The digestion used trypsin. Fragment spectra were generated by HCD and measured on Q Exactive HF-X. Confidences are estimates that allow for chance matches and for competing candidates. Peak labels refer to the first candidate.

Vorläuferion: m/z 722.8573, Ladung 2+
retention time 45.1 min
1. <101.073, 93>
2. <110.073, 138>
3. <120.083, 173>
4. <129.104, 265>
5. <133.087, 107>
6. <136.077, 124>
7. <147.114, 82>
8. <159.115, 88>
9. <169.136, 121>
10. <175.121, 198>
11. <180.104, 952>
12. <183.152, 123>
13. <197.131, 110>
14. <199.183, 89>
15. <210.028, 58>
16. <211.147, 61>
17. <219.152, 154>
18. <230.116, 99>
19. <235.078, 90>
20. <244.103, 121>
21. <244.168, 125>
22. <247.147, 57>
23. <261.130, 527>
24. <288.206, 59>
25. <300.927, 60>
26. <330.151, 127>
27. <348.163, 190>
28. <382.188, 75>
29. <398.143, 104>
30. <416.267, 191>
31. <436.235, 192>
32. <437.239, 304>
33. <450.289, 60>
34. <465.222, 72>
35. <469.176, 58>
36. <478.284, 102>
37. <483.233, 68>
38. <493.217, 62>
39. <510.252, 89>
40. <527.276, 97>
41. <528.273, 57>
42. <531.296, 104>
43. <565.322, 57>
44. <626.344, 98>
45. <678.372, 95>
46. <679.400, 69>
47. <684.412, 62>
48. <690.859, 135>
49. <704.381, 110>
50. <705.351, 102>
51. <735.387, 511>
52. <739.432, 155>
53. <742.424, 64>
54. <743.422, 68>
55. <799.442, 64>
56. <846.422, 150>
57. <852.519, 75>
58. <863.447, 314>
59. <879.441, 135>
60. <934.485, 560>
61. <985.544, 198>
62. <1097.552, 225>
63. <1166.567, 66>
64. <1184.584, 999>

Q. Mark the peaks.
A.
175.12  y1 +R
288.21  y2 +L
416.27  y3 +Q
531.30  y4 +D
735.39  y6 +GF
863.45  y7 +Q
934.49  y8 +A
1097.55  y9 +Y
1184.58  y10 +S
261.13  b2 +IM(+15.99)
348.16  b3 +S
846.42  y7-17
1166.57  y10-18
197.13  b2-64
330.15  b3-18
493.22  b4-18
690.86  parent-64^2+
235.08  internal-M(+15.99)S
398.14  internal-M(+15.99)SY
101.07  Q immonium
120.08  F immonium
136.08  Y immonium

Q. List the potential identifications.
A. {"IM(+15.99)SYAQGFDQLR": "near certain, 99%"}

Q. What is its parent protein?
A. 6-phosphogluconate dehydrogenase, decarboxylating (gndA, A0AB35FZZ9, Leuconostoc gelidum), residues 333 to 344; number of other genes with the same peptide: 2.

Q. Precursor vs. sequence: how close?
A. +12.7 ppm, based on a calculated m/z of 722.8481.

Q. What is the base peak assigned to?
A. That's y10 at m/z 1184.584, in other words the last 10 residues (SYAQGFDQLR), charge 1+.

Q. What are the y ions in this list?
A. y1, y2, y3, y4, y6, y7, y8, y9 and y10.